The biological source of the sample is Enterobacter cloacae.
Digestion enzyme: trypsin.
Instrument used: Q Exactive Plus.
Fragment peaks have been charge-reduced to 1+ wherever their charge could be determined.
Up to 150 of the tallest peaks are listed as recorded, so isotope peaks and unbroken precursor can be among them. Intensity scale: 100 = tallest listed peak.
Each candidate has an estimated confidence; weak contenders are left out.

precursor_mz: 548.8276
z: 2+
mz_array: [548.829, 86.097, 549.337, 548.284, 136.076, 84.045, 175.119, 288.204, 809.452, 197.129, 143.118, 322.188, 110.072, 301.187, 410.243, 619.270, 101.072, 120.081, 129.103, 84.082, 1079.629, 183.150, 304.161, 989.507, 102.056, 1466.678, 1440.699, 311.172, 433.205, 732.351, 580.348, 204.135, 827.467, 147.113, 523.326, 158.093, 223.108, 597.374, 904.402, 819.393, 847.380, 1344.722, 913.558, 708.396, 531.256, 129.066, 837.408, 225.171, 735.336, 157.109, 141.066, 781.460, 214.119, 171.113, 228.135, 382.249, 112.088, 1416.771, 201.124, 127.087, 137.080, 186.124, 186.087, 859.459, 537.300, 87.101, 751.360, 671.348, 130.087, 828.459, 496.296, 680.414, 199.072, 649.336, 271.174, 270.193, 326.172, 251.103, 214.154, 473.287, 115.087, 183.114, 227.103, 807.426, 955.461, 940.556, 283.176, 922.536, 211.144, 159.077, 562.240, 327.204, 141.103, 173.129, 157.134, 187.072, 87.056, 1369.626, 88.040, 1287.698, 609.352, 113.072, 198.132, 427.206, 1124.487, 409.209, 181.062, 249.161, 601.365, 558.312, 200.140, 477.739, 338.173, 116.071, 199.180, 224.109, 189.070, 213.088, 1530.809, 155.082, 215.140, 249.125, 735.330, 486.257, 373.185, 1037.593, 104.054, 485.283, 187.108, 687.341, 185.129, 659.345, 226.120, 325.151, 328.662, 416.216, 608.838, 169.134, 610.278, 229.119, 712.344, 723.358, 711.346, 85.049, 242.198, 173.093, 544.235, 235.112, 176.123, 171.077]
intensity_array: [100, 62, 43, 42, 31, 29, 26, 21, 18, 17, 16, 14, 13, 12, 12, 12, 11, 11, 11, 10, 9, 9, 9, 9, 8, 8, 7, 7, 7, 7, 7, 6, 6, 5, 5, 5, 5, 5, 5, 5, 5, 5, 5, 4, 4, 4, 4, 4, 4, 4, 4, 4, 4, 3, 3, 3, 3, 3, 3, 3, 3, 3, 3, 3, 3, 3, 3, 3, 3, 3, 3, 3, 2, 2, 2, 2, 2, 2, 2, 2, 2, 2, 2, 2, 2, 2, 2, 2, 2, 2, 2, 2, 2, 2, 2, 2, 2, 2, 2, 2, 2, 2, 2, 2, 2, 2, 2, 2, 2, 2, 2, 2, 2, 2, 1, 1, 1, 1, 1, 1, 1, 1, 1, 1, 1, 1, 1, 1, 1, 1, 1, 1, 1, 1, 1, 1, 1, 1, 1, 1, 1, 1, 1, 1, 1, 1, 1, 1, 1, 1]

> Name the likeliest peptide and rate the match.
  RIPELAEIR (prob. 0.99)

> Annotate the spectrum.
84.05 is imm. E-18, 85.05 is imm. E-18+i, 86.10 is imm. L/I, 87.10 is imm. L/I+i, 102.06 is imm. E, 112.09 is imm. R-17, 157.11 is y(1)-18, 158.09 is y(1)-17, 175.12 is y(1), 176.12 is y(1)+i, 242.20 is a(2), 270.19 is b(2), 271.17 is y(2)-17, 288.20 is y(2), 301.19 is y(5)(2+), 496.30 is b(4), 548.83 is prec(2+), 601.37 is y(5), 680.41 is b(6), 781.46 is a(7), 809.45 is b(7), 827.47 is y(7), 922.54 is b(8), 940.56 is y(8)

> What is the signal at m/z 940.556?
For m/z 940.556, the assignment is y(8): the last 8 residues (IPELAEIR), charge 1+.